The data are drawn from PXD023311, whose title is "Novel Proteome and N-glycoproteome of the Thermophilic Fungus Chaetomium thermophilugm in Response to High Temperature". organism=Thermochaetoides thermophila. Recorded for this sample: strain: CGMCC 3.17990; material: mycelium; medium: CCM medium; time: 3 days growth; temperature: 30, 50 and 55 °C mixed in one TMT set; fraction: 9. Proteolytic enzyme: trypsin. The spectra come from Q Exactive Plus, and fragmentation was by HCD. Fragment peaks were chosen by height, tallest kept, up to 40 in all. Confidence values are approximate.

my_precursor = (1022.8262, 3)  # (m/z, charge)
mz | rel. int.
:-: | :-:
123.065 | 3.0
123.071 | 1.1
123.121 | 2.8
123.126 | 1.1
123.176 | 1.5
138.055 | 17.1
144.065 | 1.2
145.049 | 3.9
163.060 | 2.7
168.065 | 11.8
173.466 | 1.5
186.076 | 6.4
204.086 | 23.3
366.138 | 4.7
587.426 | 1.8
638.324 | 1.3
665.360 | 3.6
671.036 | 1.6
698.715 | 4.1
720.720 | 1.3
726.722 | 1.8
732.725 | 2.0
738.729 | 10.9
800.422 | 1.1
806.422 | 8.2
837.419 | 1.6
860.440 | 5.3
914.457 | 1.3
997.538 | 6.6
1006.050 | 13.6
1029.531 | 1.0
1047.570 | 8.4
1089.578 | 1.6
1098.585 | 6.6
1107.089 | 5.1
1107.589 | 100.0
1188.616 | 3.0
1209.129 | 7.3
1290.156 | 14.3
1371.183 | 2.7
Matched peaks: 638.324 [y6], 837.419 [y8 +QA], 587.426 [b1 +[+229.1629]-K[+229.1629]], 138.055 [HexNAc fragment oxonium], 144.065 [HexNAc fragment oxonium], 168.065 [HexNAc-2H2O oxonium], 186.076 [HexNAc-H2O oxonium], 204.086 [HexNAc oxonium], 366.138 [HexHexNAc oxonium], 671.036 [Y0+++], 738.729 [Y1+++], 806.422 [Y2+++], 860.440 [Y3+++], 914.457 [Y4+++], 1006.050 [Y0++], 1107.589 [Y1++], 1209.129 [Y2++], 1290.156 [Y3++], 1371.183 [Y4++]
Hits:
- [+229.1629]-K[+229.1629]VAN[+1054.3700]SSEQAGSYVGR as its M+1 isotope, 90%
Modifications: a TMT 6/10/11-plex tag on the N-terminus, a TMT 6/10/11-plex tag on K1 and an N-glycan of composition HexNAc2Hex4 on N4
Calculated mass: 3064.4600 Da
Matched intensity: 79%
Backbone bonds with an ion: 3 of 14
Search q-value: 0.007
Order not shown by the fragments: V2-E7, Q8-A9, G10-R15